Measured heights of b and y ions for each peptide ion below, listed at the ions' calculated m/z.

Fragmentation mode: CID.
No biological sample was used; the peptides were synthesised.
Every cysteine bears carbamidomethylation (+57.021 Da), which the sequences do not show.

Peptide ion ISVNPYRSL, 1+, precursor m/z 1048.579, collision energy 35
375.235,102 = y3
414.235,12 = b4
511.287,9 = b5
538.298,13 = y4
635.351,217 = y5
674.351,18 = b6
749.394,51 = y6
830.452,387 = b7
848.462,143 = y7
917.484,158 = b8
935.495,999 = y8

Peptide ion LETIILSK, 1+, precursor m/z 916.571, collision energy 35
344.182,314 = b3
347.229,598 = y3
457.266,712 = b4
460.313,687 = y4
570.350,968 = b5
573.397,203 = y5
674.445,999 = y6
683.434,464 = b6
770.466,324 = b7
803.487,102 = y7

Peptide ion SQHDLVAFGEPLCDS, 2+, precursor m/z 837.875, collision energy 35
353.157,10 = b3
376.190,2 = b7^2
381.107,90 = y3
468.184,22 = b4
478.235,2 = b9^2
494.192,13 = y4
542.757,3 = b10^2
581.268,91 = b5
591.244,998 = y5
591.283,998 = b11^2
647.825,8 = b12^2
680.336,502 = b6
720.287,55 = y6
727.840,95 = b13^2
730.330,5 = y13^2
751.373,385 = b7
777.308,350 = y7
785.354,199 = b14^2
794.359,7 = y14^2
898.442,582 = b8
924.377,368 = y8
955.463,92 = b9
995.414,535 = y9
1084.506,999 = b10
1094.482,67 = y10
1181.559,11 = b11
1207.566,11 = y11
1294.643,125 = b12
1322.593,7 = y12
1454.673,5 = b13
1459.652,8 = y13
1569.700,1 = b14

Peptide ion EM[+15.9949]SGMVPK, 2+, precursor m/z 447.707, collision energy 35
147.113,30 = y1
237.641,1 = y4^2
244.166,999 = y2
266.152,1 = y5^2
277.085,20 = b2
309.668,2 = y6^2
343.234,619 = y3
364.117,3 = b3
383.185,13 = y7^2
421.139,10 = b4
474.274,27 = y4
531.296,112 = y5
552.179,7 = b5
618.328,270 = y6
651.248,44 = b6
748.300,5 = b7
765.363,2 = y7

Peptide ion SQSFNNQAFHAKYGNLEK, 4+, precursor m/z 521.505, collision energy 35
147.113,1 = y1
195.123,1 = y3^2
216.098,699 = b2
252.145,4 = y4^2
276.155,17 = y2
284.492,6 = y7^3
303.130,78 = b3
308.171,4 = y8^3
353.858,20 = y9^3
362.187,27 = y6^2
389.239,14 = y3
402.880,23 = y10^3
426.559,68 = y11^3
450.198,36 = b4
461.753,61 = y8^2
469.246,7 = y12^3
503.282,66 = y4
507.260,137 = y13^3
508.572,686 = b13^3
530.283,70 = y9^2
545.274,257 = y14^3
560.304,27 = y5
564.241,30 = b5
581.257,13 = b10^2
603.817,375 = y10^2
616.776,17 = b11^2
639.336,999 = y11^2
646.303,79 = b17^3
665.994,113 = y17^3
678.284,24 = b6
703.365,126 = y12^2
723.367,48 = y6
760.386,151 = y13^2
762.355,15 = b13^2
806.343,13 = b7
817.408,242 = y14^2
847.887,7 = b15^2
851.462,4 = y7
877.380,1 = b8
890.942,3 = y15^2
904.429,3 = b16^2
922.499,4 = y8
934.458,1 = y16^2
1059.558,1 = y9
1206.627,2 = y10
1232.544,1 = b11